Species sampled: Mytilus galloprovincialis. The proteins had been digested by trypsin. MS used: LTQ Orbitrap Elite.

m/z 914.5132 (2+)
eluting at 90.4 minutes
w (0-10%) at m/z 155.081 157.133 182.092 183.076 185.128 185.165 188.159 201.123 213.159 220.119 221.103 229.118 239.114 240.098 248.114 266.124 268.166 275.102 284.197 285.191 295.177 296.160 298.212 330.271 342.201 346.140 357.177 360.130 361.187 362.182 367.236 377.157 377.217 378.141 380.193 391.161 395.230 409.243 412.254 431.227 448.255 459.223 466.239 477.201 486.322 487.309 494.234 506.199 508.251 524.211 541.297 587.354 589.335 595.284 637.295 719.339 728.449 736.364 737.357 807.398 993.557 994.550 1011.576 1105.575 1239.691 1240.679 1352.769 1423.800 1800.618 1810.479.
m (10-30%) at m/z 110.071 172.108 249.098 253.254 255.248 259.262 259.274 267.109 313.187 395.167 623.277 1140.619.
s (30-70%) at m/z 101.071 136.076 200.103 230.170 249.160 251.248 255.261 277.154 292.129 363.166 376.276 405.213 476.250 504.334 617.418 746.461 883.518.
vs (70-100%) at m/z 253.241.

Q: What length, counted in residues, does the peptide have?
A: Its length is 13 residues.

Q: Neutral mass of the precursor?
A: The neutral mass is 1827.012 Da, from (m/z − 1.00728) × 2.

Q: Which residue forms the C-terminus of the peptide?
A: K, lysine.

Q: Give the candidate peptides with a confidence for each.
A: LYQAIVEQHEIQK(tmt)
Est. probability: 0.99
Competing matches: nothing close

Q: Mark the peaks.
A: 376.276 is y1, 504.334 is y2, 617.418 is y3, 746.461 is y4, 883.518 is y5, 1011.576 is y6, 1140.619 is y7, 1239.691 is y8, 1352.769 is y9, 1423.800 is y10, 277.154 is b2, 405.213 is b3, 476.250 is b4, 589.335 is b5, 486.322 is y2-H2O, 487.309 is y2-NH3, 728.449 is y4-H2O, 994.550 is y6-NH3, 459.223 is b4-NH3, 249.160 is a2, 377.217 is a3, 448.255 is a4, 157.133 is AI-CO internal, 172.108 is QA-CO internal, 185.128 is AI internal, 185.165 is IV-CO internal, 200.103 is QA internal, 201.123 is VE-CO internal, 213.159 is IV internal, 229.118 is VE internal, 239.114 is HE-CO internal, 249.098 is HE-H2O internal, 266.124 is QH internal, 267.109 is HE internal, 284.197 is AIV internal, 292.129 is YQ internal, 313.187 is QAI internal, 342.201 is IVE internal, 357.177 is VEQ internal, 362.182 is HEI-H2O internal, 363.166 is YQA internal, 377.157 is EQH-H2O internal, 380.193 is HEI internal, 395.167 is EQH internal, 412.254 is QAIV internal, 494.234 is VEQH internal, 508.251 is QHEI internal, 524.211 is EQHE internal, 101.071 is imm Q, 110.071 is imm H, 136.076 is imm Y, 230.170 is whole tag